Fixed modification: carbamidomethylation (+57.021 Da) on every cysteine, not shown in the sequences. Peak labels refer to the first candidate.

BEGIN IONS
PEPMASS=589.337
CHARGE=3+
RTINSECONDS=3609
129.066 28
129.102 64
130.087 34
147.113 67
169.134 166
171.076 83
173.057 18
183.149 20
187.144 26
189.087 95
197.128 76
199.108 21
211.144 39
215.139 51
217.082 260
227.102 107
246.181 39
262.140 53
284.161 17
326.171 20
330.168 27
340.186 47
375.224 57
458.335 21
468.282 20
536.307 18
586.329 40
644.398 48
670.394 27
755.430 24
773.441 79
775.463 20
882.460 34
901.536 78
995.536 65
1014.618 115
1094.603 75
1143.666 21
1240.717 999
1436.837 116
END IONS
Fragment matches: 129.102 [y1-H2O]; 130.087 [y1-NH3]; 147.113 [y1]; 169.134 [int(PV-CO)]; 183.149 [int(LP-CO)]; 189.087 [a2]; 197.128 [int(PV)]; 199.108 [int(PE-CO)]; 211.144 [int(LP)]; 217.082 [b2]; 227.102 [int(PE)]; 246.181 [y2]; 326.171 [int(DLP)]; 330.168 [b3]; 340.186 [int(PEI)]; 458.335 [y4]; 468.282 [int(PEIK)]; 536.307 [int(PVPEI)]; 644.398 [y6]; 670.394 [y12^2]; 755.430 [y7-H2O]; 773.441 [y7]; 775.463 [y14^2]; 901.536 [y8]; 1014.618 [y9]; 1143.666 [y10]; 1240.717 [y11]; 1436.837 [y13]
Best match: TDLPVPEIKEGEVLVK (prob. 99%)
Backbone bonds with an ion: 12 of 15
Observed mass: 1764.989 Da
Residues the ladder does not order: T1-D2, G11-E12, V13-L14

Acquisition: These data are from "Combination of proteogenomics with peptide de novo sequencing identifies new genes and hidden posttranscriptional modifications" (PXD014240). The sample comes from Sordaria macrospora. Conditions of this sample: strain: R19027 (wild type); genotype: wild type; genome: PRJNA391581; material: mycelium; time: 7 days; medium: BMM liquid medium; method: trypsin digestion, pH 8. Digest: trypsin.